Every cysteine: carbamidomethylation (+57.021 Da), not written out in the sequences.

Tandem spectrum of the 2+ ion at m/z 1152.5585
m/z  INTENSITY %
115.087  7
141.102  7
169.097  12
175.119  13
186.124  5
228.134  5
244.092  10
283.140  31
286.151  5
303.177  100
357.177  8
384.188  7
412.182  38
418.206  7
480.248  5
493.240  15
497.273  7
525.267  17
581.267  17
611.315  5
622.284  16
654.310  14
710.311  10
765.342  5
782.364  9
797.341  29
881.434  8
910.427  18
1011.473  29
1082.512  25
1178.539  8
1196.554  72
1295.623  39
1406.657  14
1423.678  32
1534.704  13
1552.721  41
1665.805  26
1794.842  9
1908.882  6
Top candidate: GGLPANELEQVNATLSEYDQR
Confidence in the match: confident
Mods: none
Elemental formula: C97H154N28O37
Error: -0.2 ppm
Assigned peaks: y1 at 175.119; y2 at 303.177; y3 at 418.206; y4 at 581.267; y5 at 710.311; y6 at 797.341; y7 at 910.427; y8 at 1011.473; y9 at 1082.512; y10 at 1196.554; y11 at 1295.623; y12 at 1423.678; y13 at 1552.721; y14 at 1665.805; y15 at 1794.842; y16 at 1908.882; b3 at 228.134; b9 at 881.434; y2-NH3 at 286.151; y10-H2O at 1178.539; y12-NH3 at 1406.657; y13-H2O at 1534.704; b6-NH3 at 493.240; b7-NH3 at 622.284; internal PA-CO at 141.102; internal PA at 169.097; internal NE at 244.092; internal PAN at 283.140; internal NEL at 357.177; internal PANE at 412.182; internal PANEL at 525.267; internal PANELE at 654.310

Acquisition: Species listed for the study: Spodoptera frugiperda and Trichoplusia ni. Recorded for this sample: strain: Sf21; material: cells; extract: tryptic peptides, high pH reversed-phase prefractionated; method: MaxQuant Andromeda peak list, HCD FTMS. Enzyme: trypsin. The peak lists were processed by MaxQuant, which moves fragments of known charge to their 1+ m/z.